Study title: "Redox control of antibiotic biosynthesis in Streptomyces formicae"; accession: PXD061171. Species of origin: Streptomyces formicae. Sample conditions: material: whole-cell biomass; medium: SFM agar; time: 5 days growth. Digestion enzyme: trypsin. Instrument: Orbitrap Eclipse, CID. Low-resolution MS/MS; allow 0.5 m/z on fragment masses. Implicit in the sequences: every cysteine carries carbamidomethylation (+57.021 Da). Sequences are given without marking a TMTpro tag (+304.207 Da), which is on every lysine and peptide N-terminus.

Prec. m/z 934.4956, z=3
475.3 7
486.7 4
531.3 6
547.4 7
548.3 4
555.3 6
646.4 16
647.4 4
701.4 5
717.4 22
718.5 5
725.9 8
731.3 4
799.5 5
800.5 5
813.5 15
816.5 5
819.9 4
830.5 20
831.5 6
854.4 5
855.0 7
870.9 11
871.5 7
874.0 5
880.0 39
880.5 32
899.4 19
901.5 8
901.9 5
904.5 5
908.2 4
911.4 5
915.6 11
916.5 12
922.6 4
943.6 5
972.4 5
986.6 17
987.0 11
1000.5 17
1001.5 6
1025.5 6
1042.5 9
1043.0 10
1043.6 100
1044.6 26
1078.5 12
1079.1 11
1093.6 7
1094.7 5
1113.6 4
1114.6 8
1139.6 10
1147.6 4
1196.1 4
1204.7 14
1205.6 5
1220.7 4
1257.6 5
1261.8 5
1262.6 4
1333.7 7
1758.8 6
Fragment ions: 531.3 [y(4)], 646.4 [y(5) +D], 717.4 [y(6) +A], 830.5 [y(7) +L], 943.6 [y(8) +I], 1000.5 [y(9) +G], 1147.6 [y(10) +F], 1204.7 [y(11) +G], 1333.7 [y(12) +E], 1758.8 [y(17)], 880.0 [y(17)++], 1220.7 [y(24)++], 475.3 [b(2) +GL], 701.4 [b(4) +PE], 800.5 [b(5) +V], 915.6 [b(6) +D], 972.4 [b(7) +G], 1043.6 [b(8) +A], 799.5 [b(14)++], 901.5 [b(16)++ +GF], 986.6 [b(18)++ +GI], 1043.0 [b(19)++ +L], 1078.5 [b(20)++ +A], 813.5 [y(7)-NH3], 870.9 [y(17)-H2O++], 1025.5 [b(8)-H2O], 725.9 [b(13)-H2O++], 647.4 [y(5) 13C], 718.5 [y(6) 13C], 1044.6 [b(8) 13C], 1205.6 [y(11) 13C]
Proposed peptide: GLPEVDGAPGGTLEGFGILADELNR [0.99]
Chemical formula: C117[13C]7H198N30[15N]2O41
Calculated monoisotopic mass: 2800.4568 Da
Mass error: +2.9 ppm
Bonds covered: 16 of 24
From protein: DUF676 domain-containing protein (KY5_3666, A0A291QB45)